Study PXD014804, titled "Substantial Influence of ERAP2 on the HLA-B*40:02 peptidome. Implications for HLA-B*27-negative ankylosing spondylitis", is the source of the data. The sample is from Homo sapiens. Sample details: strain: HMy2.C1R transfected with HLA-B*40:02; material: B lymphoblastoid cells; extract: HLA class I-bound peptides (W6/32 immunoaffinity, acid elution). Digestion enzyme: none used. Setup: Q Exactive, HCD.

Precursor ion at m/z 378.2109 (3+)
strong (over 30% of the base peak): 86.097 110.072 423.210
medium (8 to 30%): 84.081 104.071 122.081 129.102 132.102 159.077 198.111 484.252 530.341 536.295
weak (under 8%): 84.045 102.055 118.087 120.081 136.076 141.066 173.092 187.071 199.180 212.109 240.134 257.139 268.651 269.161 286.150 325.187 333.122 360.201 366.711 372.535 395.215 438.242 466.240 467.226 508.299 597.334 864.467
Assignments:
84.045	imm(E-H2O)
86.097	imm(L/I)
102.055	imm(E)
110.072	imm(H)
132.102	y1
212.109	b3^2
268.651	b4^2
269.161	y2
286.150	b2
366.711	b6-H2O^2
372.535	precursor-NH3^3
395.215	a3
423.210	b3
466.240	y4-H2O
467.226	y4-NH3
484.252	y4
508.299	a4
536.295	b4
597.334	y5
864.467	b7
Candidates, best first:
  REHLLTNHL, 0.99
PTMs: none
Elemental formula: C49H81N17O14
Theoretical neutral mass: 1131.6149 Da
Precursor error: -3.5 ppm
Bonds covered: 6 of 8
Protein: RNA-binding protein RO60 (RO60, P10155)
Observed mass: 1131.611 Da